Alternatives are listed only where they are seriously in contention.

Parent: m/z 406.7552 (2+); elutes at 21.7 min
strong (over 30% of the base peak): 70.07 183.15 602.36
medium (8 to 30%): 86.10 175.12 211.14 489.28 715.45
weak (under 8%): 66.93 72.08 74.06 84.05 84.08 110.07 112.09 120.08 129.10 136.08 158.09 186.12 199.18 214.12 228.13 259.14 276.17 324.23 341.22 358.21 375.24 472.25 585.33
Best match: PLLNVTR
Estimated confidence: secure, 99%
Elemental formula: C36H65N11O10; Share of listed intensity explained: 96%; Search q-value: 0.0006; Order taken from the database: none
Peak assignments:
y1 175.12
y2 276.17
y3 375.24
y4 489.28
y5 602.36
y6 715.45
b2 211.14
b3 324.23
y1-NH3 158.09
y2-NH3 259.14
y3-NH3 358.21
y4-NH3 472.25
y5-NH3 585.33
a2 183.15
internal-NV-CO 186.12
internal-NV 214.12
internal-LN 228.13
internal-LLN 341.22
immonium P 70.07
immonium V 72.08
immonium T 74.06
immonium L/I 86.10
immonium R-NH3 112.09

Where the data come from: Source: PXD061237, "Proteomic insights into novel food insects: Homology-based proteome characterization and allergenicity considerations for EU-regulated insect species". Conditions of this sample: material: dried whole insect powder. Enzyme: trypsin. Spectrometer: Q Exactive HF.